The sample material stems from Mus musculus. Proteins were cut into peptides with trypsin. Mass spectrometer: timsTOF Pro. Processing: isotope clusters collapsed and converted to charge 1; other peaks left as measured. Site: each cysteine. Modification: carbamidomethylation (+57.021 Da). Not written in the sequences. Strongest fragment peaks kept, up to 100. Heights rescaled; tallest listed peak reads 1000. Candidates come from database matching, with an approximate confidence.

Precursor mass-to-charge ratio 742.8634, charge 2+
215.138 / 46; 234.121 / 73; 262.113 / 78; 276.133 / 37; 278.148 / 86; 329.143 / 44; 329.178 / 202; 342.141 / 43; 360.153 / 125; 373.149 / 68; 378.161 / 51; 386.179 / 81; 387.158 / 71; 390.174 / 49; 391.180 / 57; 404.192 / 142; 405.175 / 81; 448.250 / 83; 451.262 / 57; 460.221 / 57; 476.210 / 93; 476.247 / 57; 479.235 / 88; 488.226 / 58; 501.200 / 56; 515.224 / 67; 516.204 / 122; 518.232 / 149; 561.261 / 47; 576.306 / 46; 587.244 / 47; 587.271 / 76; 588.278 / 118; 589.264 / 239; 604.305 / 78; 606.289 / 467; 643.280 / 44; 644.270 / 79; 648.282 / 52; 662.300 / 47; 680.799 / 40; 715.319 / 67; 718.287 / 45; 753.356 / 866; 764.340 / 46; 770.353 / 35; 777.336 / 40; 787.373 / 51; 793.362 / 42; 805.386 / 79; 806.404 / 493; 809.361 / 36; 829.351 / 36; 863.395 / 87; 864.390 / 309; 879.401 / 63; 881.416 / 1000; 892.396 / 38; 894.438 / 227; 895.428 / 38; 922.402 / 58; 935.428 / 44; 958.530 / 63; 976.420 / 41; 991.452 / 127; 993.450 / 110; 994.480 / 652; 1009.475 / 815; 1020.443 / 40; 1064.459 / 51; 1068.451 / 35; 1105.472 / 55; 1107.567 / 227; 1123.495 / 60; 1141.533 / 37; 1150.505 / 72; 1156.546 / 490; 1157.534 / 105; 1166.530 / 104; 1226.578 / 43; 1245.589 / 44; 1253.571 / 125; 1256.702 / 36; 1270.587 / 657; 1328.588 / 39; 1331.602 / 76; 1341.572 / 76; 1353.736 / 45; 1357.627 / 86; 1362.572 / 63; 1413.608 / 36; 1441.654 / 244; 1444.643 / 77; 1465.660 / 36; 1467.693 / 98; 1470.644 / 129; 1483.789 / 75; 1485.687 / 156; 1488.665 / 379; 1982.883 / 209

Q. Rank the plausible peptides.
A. TINFQQFQEAMK 99%

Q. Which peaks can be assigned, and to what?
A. y7 881.416; y6 753.356; y8 1009.475; y10 1270.587; y9 1156.546; y5 606.289; y7-NH3 864.390; y5-NH3 589.264; b3 329.178; internal NFQQ 518.232; internal FQQ 404.192; y8-H2O 991.452; y10-NH3 1253.571; y5-H2O 588.278; internal FQEA 476.210; y7-H2O 863.395; y2 278.148; a4 448.250; internal FQE 405.175; b5 604.305; b5-NH3 587.271; b4 476.247; y4-H2O 460.221; internal NFQ 390.174; b2 215.138; internal QEA 329.143; internal FQ 276.133

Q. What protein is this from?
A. Tubulin polymerization-promoting protein family member 2 (Tppp2, Q0P5Y3), residues 64 to 75.

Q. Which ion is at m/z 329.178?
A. At m/z 329.178: b3, corresponding to the first 3 residues (TIN), charge 1+.

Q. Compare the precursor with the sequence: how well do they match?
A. The m/z should be 742.8638 in theory, so the error is -0.5 ppm.

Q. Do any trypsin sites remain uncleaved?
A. No missed sites.